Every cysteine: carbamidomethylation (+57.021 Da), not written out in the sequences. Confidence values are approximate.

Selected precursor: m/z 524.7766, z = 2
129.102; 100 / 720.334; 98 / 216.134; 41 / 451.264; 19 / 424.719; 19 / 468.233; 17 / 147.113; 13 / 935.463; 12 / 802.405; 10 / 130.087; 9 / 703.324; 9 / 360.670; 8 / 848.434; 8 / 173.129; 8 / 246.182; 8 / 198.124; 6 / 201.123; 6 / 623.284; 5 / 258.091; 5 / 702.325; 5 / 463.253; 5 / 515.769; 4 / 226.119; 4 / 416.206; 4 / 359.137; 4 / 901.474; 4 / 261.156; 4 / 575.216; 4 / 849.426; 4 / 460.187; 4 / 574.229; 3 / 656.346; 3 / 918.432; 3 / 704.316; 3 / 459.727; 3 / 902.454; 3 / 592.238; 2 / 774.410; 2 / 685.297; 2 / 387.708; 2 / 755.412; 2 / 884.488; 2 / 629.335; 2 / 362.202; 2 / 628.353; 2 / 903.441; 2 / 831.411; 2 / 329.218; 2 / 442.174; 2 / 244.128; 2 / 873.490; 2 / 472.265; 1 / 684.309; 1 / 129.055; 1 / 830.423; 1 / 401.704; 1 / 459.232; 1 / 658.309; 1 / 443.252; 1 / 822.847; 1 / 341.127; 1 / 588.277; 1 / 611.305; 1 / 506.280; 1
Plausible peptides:
1) ISKPCTTNK 99%
Molecular formula: C43H77N13O15S | Monoisotopic mass: 1047.5383 Da | Cleavages seen: 8 of 8 | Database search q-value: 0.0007 | Protein match: Chaperonin GroEL (groEL, P58723) | Location: 134-142 | Taxon: Burkholderia thailandensis | Precursor neutral mass: 1047.539 Da | Residues whose order the peaks leave open: none
Explained peaks:
* 129.102 = y1-H2O
* 130.087 = y1-NH3
* 147.113 = y1
* 173.129 = a2
* 198.124 = int SK-H2O
* 201.123 = b2
* 216.134 = int SK
* 244.128 = y2-NH3
* 258.091 = int PC
* 261.156 = y2
* 329.218 = b3
* 341.127 = int PCT-H2O
* 359.137 = int PCT
* 360.670 = y6++
* 362.202 = y3
* 416.206 = y7-NH3++
* 424.719 = y7++
* 459.232 = y8-H2O++
* 459.727 = y8-NH3++
* 460.187 = int PCTT
* 463.253 = y4
* 468.233 = y8++
* 515.769 = p-H2O++
* 574.229 = int PCTTN
* 623.284 = y5
* 702.325 = y6-H2O
* 720.334 = y6
* 830.423 = y7-H2O
* 831.411 = y7-NH3
* 848.434 = y7
* 902.454 = b8
* 918.432 = y8-NH3
* 935.463 = y8

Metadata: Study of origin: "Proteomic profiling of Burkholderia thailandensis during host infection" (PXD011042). The study covers Homo sapiens and Burkholderia thailandensis. Sample conditions: extract: total lysate (input); fraction: gel band 9. Protease: trypsin. The experiment used Q Exactive as its mass spectrometer.